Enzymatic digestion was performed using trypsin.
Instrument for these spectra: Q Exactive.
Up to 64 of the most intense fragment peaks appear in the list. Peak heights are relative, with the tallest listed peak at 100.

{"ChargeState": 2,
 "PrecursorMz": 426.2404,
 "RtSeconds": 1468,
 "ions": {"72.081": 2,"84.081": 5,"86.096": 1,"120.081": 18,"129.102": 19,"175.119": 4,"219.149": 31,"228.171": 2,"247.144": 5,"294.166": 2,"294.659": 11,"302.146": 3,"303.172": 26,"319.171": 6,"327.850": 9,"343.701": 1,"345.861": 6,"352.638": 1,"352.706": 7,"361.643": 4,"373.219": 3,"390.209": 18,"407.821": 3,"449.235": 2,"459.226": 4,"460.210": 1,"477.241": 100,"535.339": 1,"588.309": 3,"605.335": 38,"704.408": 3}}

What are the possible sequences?
FVKSAGSR [almost certain, 99%]

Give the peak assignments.
imm(V) at 72.08; imm(K-NH3) at 84.08; imm(F) at 120.08; y1 at 175.12; a2 at 219.15; int(VK) at 228.17; b2 at 247.14; y6-H2O(2+) at 294.17; y6-NH3(2+) at 294.66; y3-NH3 at 302.15; y6(2+) at 303.17; y3 at 319.17; y7-H2O(2+) at 343.70; y7(2+) at 352.71; y4 at 390.21; y5-H2O at 459.23; y5 at 477.24; y6-NH3 at 588.31; y6 at 605.34; y7 at 704.41

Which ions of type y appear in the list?
y1, y3, y4, y5, y6 and y7.

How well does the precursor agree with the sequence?
Expected m/z 426.2403; deviation +0.2 ppm.

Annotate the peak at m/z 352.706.
You are looking at y7(2+) at m/z 352.706, which corresponds to the last 7 residues (VKSAGSR), charge 2+.

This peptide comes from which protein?
Collagen alpha-3(VI) chain (Col6a3, E9PWQ3), residues 1525 to 1532.